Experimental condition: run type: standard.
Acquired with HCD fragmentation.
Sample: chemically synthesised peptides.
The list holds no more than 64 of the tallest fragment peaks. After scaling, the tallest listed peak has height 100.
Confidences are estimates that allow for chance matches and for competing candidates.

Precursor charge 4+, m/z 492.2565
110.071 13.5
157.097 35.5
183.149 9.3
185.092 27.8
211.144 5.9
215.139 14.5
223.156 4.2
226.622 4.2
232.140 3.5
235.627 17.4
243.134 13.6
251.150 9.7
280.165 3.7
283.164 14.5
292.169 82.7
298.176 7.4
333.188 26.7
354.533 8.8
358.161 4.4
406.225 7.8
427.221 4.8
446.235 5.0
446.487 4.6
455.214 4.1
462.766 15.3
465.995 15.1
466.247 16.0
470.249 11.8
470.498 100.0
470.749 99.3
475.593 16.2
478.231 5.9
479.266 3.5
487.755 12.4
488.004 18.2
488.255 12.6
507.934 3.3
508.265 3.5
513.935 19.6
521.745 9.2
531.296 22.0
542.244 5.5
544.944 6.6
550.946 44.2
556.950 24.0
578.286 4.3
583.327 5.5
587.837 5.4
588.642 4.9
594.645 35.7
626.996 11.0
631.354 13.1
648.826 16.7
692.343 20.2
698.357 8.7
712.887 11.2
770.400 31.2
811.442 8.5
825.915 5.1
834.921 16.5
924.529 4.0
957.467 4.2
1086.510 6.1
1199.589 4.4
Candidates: {"SPLEDYSLHIIDLHTGR": 0.99}
Intensity explained: 87% | Order not shown by the fragments: G16-R17
Assigned peaks:
mz,ion
110.071,H immonium
157.097,a_2
183.149,PL-CO internal
185.092,b_2
211.144,PL internal
215.139,LE-CO internal
223.156,LH-CO internal
226.622,y_4-H2O 2+
232.140,y_2
235.627,y_4 2+
243.134,LE internal
251.150,LH internal
280.165,b_3-H2O
283.164,y_5-H2O 2+
292.169,y_5 2+
298.176,b_3
333.188,y_3
354.533,y_9 3+
358.161,LED internal
406.225,y_7 2+
427.221,b_4
446.235,y_15 4+
446.487,y_15 4+ isotope
455.214,PLED internal
462.766,y_8 2+
470.249,y_4
470.498,y_16 4+
470.749,y_16 4+ isotope
475.593,y_12 3+
487.755,precursor-H2O 4+
488.004,precursor-NH3 4+
488.255,precursor-NH3 4+ isotope
513.935,y_13 3+
521.745,b_9 2+
531.296,y_9 2+
542.244,b_5
556.950,y_14 3+
578.286,b_10 2+
583.327,y_5
587.837,y_10 2+
594.645,y_15 3+
626.996,y_16 3+
631.354,y_11 2+
692.343,b_12 2+
698.357,y_6
712.887,y_12 2+
770.400,y_13 2+
811.442,y_7
825.915,y_14-H2O 2+
834.921,y_14 2+
924.529,y_8